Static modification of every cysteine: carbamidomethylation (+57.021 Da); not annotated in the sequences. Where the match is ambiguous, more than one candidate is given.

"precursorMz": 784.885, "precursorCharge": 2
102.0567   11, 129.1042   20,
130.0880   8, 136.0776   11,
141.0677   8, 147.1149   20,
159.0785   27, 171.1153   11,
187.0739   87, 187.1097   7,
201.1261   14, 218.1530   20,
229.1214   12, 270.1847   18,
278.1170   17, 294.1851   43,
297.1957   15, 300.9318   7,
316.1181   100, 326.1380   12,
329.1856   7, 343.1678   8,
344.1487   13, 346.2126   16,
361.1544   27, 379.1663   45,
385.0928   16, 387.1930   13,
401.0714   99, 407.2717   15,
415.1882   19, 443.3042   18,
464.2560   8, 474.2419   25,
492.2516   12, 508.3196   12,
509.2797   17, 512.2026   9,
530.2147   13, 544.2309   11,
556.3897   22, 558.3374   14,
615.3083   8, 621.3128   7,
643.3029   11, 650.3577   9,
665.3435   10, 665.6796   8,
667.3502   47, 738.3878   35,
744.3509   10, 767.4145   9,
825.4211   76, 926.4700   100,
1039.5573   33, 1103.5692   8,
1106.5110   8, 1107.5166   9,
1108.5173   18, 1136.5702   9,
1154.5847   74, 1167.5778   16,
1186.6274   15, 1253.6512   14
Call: GEEVDLTSAGTYQAK, probability 99%
Mods: none
Formula: C66H105N17O27
Monoisotopic mass: 1567.7366 Da
Cleavages seen: 12 of 14
From protein: Pyruvate:ferredoxin (Flavodoxin) oxidoreductase (nifJ, A0AAW9JV02)
Protein positions: 406-420
Precursor neutral mass: 1567.755 Da
Peak assignments: 102.06 (E immonium), 129.10 (y1-H2O), 130.09 (y1-NH3), 136.08 (Y immonium), 147.11 (y1), 159.08 (a2), 187.07 (b2), 201.13 (y2-NH3), 218.15 (y2), 229.12 (internal EV), 316.12 (b3), 326.14 (internal EVD-H2O), 329.19 (y3-NH3), 344.15 (internal EVD), 346.21 (y3), 387.19 (a4), 415.19 (b4), 492.25 (y4-NH3), 509.28 (y4), 512.20 (b5-H2O), 530.21 (b5), 615.31 (a6), 643.30 (b6), 667.35 (y6), 738.39 (y7), 744.35 (b7), 825.42 (y8), 926.47 (y9), 1039.56 (y10), 1136.57 (y11-H2O), 1154.58 (y11), 1253.65 (y12)

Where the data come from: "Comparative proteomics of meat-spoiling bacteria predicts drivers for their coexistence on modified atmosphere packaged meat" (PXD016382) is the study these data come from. Cleavage enzyme: trypsin. The mass spectrometer used was Q Exactive HF-X, with HCD as the fragmentation method.